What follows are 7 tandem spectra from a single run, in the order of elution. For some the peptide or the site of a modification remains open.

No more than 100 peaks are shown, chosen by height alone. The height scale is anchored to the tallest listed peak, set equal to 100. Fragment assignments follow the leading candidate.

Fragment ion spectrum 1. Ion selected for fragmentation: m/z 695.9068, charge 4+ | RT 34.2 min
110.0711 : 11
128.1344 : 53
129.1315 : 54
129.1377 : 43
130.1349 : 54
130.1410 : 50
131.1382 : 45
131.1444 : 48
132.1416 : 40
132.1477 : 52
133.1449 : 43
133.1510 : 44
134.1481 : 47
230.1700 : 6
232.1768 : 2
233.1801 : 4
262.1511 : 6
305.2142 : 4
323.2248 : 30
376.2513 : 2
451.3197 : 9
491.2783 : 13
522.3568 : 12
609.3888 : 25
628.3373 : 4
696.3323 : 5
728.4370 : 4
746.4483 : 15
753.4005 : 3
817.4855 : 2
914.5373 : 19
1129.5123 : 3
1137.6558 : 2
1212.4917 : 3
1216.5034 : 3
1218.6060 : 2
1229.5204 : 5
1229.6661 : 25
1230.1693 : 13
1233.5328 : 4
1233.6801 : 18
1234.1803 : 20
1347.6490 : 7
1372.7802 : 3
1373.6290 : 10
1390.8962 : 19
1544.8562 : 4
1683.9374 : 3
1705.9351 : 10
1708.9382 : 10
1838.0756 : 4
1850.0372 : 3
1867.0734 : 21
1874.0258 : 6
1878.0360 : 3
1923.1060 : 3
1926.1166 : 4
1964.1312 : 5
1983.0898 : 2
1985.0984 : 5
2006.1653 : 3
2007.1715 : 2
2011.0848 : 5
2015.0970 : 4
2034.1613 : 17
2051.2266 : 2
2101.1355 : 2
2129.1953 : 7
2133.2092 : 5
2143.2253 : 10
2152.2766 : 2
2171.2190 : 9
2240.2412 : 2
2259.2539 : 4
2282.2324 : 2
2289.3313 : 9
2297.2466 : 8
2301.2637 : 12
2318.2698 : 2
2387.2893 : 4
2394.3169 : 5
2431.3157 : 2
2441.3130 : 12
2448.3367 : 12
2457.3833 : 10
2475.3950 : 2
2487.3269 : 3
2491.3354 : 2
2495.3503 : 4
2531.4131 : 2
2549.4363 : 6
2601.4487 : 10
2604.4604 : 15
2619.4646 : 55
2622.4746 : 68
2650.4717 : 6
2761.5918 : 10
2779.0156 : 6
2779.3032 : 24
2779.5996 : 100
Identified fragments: nothing assigned
Assignment: not identified
Observed mass: 2779.598 Da

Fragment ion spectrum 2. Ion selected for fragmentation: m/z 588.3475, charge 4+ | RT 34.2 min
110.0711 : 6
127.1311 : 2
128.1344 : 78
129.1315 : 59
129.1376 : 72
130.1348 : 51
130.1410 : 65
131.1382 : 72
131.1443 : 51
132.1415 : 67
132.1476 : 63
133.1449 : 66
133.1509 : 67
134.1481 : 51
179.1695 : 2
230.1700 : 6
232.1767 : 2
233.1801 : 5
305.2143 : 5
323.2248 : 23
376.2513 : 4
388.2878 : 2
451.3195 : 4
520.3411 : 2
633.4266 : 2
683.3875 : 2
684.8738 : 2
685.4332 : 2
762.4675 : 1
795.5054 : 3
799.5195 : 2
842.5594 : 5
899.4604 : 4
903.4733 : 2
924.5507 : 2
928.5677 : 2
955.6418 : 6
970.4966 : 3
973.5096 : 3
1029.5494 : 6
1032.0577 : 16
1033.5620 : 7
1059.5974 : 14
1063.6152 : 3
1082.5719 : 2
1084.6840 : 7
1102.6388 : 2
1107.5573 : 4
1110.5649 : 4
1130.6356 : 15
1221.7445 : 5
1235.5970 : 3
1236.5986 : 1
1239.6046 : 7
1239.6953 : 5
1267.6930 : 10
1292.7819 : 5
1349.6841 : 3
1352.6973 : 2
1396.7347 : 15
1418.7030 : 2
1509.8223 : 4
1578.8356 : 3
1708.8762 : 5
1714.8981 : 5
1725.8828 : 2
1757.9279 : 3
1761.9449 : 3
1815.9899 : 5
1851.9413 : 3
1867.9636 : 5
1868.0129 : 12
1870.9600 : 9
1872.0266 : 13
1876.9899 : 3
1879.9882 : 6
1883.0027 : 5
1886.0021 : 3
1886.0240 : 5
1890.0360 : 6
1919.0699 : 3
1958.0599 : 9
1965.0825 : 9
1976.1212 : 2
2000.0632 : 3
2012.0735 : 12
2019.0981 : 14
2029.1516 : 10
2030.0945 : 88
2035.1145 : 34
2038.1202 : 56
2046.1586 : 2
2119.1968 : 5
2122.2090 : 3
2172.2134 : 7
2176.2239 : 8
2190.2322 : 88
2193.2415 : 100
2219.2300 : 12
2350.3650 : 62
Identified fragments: nothing assigned
Assignment: unidentified
Observed mass: 2349.361 Da

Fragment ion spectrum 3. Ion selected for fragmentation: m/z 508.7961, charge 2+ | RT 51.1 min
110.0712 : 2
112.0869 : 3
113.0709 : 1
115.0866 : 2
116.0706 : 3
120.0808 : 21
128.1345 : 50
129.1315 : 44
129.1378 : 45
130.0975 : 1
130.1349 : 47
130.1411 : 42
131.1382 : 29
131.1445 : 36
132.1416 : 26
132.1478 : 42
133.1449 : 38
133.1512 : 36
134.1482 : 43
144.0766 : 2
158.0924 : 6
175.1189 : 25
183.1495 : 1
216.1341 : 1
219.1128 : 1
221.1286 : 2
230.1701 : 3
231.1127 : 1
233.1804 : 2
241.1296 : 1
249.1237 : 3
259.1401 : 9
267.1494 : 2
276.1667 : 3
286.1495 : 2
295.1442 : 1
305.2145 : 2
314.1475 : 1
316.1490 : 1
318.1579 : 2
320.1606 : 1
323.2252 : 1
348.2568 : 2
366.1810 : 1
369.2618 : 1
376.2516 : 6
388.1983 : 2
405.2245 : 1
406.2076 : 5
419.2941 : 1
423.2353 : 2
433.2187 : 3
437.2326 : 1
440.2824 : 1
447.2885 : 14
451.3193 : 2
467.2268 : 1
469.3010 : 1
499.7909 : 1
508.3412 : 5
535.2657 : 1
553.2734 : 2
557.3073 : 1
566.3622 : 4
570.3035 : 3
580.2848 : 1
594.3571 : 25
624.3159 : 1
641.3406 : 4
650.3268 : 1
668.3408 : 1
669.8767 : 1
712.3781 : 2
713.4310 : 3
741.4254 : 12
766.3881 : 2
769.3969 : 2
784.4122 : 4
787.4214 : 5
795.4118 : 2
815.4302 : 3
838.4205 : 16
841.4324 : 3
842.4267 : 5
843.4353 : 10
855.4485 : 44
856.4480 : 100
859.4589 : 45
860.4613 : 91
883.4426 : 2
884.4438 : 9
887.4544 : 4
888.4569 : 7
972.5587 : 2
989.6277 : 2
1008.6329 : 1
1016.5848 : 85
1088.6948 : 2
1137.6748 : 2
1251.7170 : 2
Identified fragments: nothing assigned
Assignment: unknown
Observed mass: 1015.578 Da

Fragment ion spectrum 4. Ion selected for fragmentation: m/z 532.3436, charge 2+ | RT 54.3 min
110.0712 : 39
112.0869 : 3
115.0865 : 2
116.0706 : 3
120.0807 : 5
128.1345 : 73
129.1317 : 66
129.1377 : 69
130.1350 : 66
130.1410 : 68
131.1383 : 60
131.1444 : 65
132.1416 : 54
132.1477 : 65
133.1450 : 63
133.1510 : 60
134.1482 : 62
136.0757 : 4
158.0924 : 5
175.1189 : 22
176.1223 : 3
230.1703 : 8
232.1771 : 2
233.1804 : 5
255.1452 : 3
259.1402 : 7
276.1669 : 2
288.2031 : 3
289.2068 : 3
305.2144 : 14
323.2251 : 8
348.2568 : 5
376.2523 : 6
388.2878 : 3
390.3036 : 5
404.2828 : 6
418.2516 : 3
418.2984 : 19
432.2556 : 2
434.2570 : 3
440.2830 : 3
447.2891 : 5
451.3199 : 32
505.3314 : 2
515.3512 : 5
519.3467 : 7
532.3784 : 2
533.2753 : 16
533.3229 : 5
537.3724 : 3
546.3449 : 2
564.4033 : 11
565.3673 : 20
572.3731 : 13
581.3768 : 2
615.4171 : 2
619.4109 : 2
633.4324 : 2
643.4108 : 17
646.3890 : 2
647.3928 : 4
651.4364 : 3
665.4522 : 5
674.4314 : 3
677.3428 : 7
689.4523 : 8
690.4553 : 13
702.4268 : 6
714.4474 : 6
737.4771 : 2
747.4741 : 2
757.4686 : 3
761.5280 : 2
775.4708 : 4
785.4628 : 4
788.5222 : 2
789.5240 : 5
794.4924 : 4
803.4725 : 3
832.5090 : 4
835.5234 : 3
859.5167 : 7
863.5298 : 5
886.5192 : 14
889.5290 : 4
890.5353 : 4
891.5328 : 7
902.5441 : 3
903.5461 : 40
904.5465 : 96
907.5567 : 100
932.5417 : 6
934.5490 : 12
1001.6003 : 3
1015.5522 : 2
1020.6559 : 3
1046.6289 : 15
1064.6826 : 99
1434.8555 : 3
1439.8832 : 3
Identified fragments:
  175.1189 y1
  276.1669 y2
  432.2556 y4
  646.3890 y6
  418.2984 b1
  519.3467 b2
  689.4523 b4
  788.5222 b5
  158.0924 y1-17
  259.1402 y2-17
  390.3036 a1
  112.0869 imm R-17
  305.2144 cleaved tag
  128.1345 reporter ion
  129.1317 reporter ion
  129.1377 reporter ion
  130.1350 reporter ion
  130.1410 reporter ion
  131.1383 reporter ion
  131.1444 reporter ion
  132.1416 reporter ion
  132.1477 reporter ion
  133.1450 reporter ion
  133.1510 reporter ion
  134.1482 reporter ion
  176.1223 y1 13C
Assignment: (tmtpro)-LTLGVTR
P(correct): 70%
Observed mass: 1062.673 Da

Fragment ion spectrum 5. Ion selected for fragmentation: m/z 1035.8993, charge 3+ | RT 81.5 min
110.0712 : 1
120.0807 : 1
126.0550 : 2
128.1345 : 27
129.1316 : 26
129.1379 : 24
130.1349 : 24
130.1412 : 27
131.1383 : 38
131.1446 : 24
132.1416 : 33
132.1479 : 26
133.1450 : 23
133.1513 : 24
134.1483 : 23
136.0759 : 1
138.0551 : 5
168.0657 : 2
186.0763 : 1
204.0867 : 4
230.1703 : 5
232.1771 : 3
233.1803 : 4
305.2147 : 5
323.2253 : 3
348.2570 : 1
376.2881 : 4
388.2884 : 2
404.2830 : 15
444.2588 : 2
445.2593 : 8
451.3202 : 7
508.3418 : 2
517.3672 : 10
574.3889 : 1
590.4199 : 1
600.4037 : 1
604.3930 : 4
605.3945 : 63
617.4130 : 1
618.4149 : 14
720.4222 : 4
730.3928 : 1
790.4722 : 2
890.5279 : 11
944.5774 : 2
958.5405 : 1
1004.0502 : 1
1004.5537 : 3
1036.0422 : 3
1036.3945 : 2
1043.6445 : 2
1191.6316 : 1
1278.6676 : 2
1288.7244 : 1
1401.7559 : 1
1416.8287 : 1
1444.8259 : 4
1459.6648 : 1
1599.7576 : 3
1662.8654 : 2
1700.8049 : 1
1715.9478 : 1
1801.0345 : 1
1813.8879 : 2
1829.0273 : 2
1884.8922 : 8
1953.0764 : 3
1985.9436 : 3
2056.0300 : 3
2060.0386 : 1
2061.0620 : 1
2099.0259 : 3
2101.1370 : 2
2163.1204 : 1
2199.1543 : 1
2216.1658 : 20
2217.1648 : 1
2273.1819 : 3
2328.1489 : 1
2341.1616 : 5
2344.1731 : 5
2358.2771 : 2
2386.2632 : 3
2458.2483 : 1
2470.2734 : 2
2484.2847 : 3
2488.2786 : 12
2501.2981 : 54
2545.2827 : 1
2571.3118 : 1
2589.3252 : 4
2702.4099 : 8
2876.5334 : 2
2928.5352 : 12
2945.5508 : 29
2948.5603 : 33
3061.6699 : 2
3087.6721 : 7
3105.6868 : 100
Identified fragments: nothing assigned
Assignment: unknown
Observed mass: 3104.676 Da

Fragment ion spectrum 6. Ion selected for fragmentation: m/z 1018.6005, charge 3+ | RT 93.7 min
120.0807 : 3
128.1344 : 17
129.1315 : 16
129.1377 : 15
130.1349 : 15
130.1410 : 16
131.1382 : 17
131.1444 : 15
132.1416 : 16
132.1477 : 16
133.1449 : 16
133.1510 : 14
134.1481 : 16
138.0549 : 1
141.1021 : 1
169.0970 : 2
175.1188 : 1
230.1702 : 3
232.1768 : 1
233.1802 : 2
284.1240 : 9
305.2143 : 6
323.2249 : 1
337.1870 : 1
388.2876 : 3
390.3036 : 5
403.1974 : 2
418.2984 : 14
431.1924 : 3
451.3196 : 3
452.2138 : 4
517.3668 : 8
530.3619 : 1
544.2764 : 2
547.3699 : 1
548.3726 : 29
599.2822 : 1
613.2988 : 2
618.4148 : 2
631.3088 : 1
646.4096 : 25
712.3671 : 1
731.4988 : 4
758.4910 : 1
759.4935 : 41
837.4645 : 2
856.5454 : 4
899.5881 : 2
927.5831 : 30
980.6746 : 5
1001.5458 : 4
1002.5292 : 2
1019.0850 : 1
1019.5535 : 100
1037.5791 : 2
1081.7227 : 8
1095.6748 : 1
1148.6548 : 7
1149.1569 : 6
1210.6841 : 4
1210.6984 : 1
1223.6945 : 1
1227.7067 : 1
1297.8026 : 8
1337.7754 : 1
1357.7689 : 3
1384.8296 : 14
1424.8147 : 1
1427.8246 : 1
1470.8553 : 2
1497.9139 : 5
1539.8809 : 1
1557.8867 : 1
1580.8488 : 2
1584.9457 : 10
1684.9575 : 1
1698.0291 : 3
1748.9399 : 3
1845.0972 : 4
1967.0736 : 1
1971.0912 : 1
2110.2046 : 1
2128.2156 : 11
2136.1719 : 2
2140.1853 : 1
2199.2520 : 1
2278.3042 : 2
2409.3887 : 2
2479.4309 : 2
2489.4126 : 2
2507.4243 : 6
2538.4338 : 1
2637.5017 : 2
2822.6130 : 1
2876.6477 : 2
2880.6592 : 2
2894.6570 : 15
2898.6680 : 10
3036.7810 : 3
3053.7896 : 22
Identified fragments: nothing assigned
Assignment: unassigned
Observed mass: 3052.780 Da

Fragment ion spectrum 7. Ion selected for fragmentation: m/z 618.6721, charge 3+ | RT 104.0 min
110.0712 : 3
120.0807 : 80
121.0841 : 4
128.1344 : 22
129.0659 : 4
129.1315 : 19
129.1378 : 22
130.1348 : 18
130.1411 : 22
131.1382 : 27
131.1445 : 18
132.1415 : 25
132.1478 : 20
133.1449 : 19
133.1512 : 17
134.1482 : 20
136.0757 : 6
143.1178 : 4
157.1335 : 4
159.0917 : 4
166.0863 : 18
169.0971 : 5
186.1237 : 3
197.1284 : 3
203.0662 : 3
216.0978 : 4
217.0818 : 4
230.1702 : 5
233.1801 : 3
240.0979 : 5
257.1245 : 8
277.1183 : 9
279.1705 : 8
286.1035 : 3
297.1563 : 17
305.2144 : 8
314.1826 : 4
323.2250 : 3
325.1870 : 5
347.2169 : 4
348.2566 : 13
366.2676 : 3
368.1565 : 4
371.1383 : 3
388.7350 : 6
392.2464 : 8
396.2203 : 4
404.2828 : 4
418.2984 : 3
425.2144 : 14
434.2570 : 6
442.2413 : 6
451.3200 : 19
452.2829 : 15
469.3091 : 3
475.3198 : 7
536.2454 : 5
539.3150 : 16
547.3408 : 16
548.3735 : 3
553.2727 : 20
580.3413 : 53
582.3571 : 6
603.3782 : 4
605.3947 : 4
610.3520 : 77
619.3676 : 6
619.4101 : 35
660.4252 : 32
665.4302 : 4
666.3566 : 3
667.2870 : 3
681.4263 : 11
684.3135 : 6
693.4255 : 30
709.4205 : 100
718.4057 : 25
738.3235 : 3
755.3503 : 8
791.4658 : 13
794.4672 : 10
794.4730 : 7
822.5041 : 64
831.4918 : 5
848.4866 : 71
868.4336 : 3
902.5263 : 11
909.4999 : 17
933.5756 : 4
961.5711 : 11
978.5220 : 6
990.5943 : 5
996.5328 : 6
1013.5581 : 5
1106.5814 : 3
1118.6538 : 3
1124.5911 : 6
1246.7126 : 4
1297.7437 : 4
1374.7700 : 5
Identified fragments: nothing assigned
Assignment: unidentified
Observed mass: 1852.994 Da

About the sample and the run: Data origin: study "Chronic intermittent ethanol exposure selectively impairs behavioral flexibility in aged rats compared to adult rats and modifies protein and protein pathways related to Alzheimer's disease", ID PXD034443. This sample is of Rattus norvegicus origin. The sample: material: hippocampus; time: aged (70 weeks old at start); tmt mix: ethanol gavage and water gavage rats; fraction: 15. The sample was digested using trypsin. Run on Q Exactive HF.